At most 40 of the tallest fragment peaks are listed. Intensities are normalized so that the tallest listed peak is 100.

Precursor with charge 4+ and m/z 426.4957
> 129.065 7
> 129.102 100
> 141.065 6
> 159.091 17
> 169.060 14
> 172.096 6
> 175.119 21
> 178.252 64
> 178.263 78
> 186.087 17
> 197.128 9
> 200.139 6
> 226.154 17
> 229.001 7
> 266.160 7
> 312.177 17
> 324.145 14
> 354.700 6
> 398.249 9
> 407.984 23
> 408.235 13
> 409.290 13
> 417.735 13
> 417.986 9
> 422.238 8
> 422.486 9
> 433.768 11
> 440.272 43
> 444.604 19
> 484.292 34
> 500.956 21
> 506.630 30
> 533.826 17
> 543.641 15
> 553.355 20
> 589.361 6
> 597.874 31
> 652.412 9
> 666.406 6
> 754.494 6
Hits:
* GQWHKVTANKIKHR (confidence 0.99)
Theoretical neutral mass: 1701.9539 Da
Explained intensity: 45%
Bond coverage: 11 of 13
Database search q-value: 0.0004
From protein: Laminin subunit alpha-2 (LAMA2, P24043)
Taxon: Homo sapiens
Marked peaks: 159.091 is Imm-W, 169.060 is b2-NH3+, 175.119 is y1+, 186.087 is b2+, 266.160 is internal HK, 312.177 is y2+, 324.145 is internal WH, 398.249 is y6++, 422.238 is prec-NH3++++, 422.486 is prec-NH3++++ isotope, 433.768 is y7++, 440.272 is y3+, 444.604 is y11+++, 484.292 is y8++, 506.630 is y12+++, 533.826 is y9++, 553.355 is y4+, 589.361 is y10-NH3++, 597.874 is y10++, 666.406 is y11++

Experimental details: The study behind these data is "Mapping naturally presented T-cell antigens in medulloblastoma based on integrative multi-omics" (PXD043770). The sample comes from Homo sapiens. The sample: material: brain tumor tissue; clinical group: medulloblastoma; extract: HLA class II immunoprecipitation (Tü39 and L243). The peptides were measured without protease digestion. Acquisition: HCD on Orbitrap Fusion Lumos.